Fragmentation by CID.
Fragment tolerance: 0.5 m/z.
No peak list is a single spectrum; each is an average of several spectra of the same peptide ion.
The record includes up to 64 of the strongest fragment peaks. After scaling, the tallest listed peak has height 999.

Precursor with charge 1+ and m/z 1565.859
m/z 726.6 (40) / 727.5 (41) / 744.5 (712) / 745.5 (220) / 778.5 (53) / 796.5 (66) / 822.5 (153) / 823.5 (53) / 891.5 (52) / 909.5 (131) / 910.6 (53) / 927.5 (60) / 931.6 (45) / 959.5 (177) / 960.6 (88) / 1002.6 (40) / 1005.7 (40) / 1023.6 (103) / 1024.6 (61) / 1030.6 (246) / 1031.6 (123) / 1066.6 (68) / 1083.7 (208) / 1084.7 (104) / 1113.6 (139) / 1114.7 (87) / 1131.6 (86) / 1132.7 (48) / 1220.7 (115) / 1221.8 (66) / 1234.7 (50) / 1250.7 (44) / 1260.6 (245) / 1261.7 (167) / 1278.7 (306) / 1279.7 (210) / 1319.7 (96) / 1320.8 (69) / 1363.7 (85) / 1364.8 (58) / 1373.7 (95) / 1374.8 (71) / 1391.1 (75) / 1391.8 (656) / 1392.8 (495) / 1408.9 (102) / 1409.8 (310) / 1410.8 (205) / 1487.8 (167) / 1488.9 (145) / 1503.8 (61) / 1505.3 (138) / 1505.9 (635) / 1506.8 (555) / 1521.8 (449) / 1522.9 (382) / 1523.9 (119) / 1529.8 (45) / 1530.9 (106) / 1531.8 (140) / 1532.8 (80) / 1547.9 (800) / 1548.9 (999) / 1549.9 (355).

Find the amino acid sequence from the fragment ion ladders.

Neutral precursor mass: 1564.852 Da, from m/z 1565.859 at charge 1+.

Here is the y series, read from the C-terminus and starting from water plus a proton (19.018):
y 744.5: +725.5 = an unresolved gap
y 1083.7: +339.2 = an unresolved gap
y 1220.7: +137.0 = H
y 1319.7: +99.0 = V
Subtract the last y ion from the whole peptide (MH+): 246.2 = possibly D + M, or F + V, or M(+15.99) + V (order not shown)

Start at 1.007 (a proton) and follow the b series from the N-terminus:
b 822.5: +821.5 = an unresolved gap
b 959.5: +137.0 = H
b 1030.6: +71.1 = A
b 1131.6: +101.0 = T
b 1278.7: +147.1 = F
b 1391.8: +113.1 = L/I
Final b -> MH+ less water: 156.0 = R

Result: <246.2>VH<339.2>HATFLR, incomplete where a mass is shown. L = Leu or Ile.

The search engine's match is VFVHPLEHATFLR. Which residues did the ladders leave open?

246.2: VF, 246.137 by calculation
339.2: PLE, 339.179 by calculation
Peptide mass: 1564.851 Da (calculated).

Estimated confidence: confident, 99%
Fragment annotation: y6 = 744.5, y6 13C = 745.5, b7 = 822.5, b7 13C = 823.5, b8 = 959.5, b8 13C = 960.6, b9 = 1030.6, b9 13C = 1031.6, y9 = 1083.7, y9 13C = 1084.7, b10-18 = 1113.6, b10-18 13C = 1114.7, b10 = 1131.6, b10 13C = 1132.7, y10 = 1220.7, y10 13C = 1221.8, b11-18 = 1260.6, b11-18 13C = 1261.7, b11 = 1278.7, b11 13C = 1279.7, y11 = 1319.7, y11 13C = 1320.8, a12 = 1363.7, b12-18 = 1373.7, b12-18 13C = 1374.8, b12 = 1391.8, b12 13C = 1392.8, prec-18 = 1547.9, prec-17 = 1548.9